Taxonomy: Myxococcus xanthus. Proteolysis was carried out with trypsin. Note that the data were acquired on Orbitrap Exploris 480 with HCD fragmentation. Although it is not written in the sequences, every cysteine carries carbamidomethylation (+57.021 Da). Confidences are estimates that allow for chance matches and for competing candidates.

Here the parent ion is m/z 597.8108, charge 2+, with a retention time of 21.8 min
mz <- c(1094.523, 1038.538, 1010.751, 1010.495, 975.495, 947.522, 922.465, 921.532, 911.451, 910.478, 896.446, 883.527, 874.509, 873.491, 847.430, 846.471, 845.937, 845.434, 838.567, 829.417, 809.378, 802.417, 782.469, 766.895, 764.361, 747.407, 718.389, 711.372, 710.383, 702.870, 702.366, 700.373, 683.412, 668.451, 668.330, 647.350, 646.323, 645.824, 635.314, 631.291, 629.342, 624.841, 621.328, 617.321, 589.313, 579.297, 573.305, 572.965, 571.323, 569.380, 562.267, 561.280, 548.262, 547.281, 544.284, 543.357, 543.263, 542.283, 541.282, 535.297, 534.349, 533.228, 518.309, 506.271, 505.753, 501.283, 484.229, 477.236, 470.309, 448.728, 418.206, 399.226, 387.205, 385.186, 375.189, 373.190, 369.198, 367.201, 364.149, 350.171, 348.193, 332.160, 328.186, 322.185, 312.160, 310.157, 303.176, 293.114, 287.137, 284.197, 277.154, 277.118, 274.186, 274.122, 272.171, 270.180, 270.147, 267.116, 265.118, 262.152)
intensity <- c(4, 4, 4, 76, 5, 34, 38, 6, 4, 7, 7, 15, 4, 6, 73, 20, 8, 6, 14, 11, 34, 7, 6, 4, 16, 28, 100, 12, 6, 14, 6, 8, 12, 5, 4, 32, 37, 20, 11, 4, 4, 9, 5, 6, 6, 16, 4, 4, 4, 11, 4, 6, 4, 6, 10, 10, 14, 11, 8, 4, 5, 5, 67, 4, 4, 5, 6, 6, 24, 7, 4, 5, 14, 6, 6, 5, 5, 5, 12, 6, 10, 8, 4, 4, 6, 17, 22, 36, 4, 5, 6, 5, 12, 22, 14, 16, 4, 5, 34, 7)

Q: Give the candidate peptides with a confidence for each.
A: ALYEAEPVFR
Est. probability: 0.99

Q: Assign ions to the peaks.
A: y2 (322.185) | y4 (518.309) | y5 (647.350) | y6 (718.389) | y7 (847.430) | y8 (1010.495) | y8++ (505.753) | b3 (348.193) | b4 (477.236) | y4-NH3 (501.283) | y5-H2O (629.342) | y6-H2O (700.373) | y7-H2O (829.417) | YEA internal (364.149)
Further peaks fit a co-eluting peptide: TFTVGM(+15.99)PVTVK (2+, m/z 598.32): b3 (350.171) | y7 (747.407) | y8 (846.471) | y9 (947.522)